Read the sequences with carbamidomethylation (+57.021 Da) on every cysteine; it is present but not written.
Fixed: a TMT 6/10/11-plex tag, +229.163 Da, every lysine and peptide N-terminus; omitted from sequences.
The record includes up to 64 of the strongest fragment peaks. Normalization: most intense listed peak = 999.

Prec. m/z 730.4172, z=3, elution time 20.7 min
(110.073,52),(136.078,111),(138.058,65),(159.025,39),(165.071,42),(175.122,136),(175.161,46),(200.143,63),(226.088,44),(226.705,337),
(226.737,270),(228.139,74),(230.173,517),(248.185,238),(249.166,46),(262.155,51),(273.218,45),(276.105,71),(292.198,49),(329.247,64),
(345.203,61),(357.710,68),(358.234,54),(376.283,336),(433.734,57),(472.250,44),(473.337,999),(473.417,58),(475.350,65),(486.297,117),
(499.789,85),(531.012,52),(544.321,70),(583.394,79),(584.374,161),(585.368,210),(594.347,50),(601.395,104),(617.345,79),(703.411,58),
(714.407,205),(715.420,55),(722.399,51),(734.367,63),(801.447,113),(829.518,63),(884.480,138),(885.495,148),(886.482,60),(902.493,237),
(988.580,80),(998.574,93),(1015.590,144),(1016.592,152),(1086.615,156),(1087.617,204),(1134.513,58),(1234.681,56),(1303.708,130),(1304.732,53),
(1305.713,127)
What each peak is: [(473.337, "y2+"), (230.173, "whole tag"), (376.283, "y1+"), (902.493, "b6+"), (585.368, "b3+"), (714.407, "b4+"), (1087.617, "b8+ iso1"), (584.374, "y3-NH3+"), (1086.615, "b8+"), (1016.592, "b7+ iso1"), (885.495, "b6-H2O+ iso1"), (1015.590, "b7+"), (884.480, "b6-H2O+"), (486.297, "b2+"), (801.447, "b5+"), (601.395, "y3+"), (583.394, "y3-H2O+"), (228.139, "int QV"), (276.105, "int M[Oxidation]Q"), (200.143, "int QV-CO"), (715.420, "b4+ iso1"), (358.234, "b1+")]
Ranking:
1. QQVESTLAM[Oxidation]QNLQPK (prob. 99%)
Mods: oxidation on M9
Chemical formula: C88[13C]8H163N23[15N]2O30S
Calculated mass: 2188.1927 Da
Explained intensity: 57%
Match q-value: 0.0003
Neutral mass: 2188.230 Da

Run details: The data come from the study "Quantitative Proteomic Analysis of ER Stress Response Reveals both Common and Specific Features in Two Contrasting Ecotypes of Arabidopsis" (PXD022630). Biological source: Arabidopsis thaliana. Recorded for this sample: material: whole seedlings. The enzyme used for digestion was trypsin. Acquisition: HCD on Q Exactive.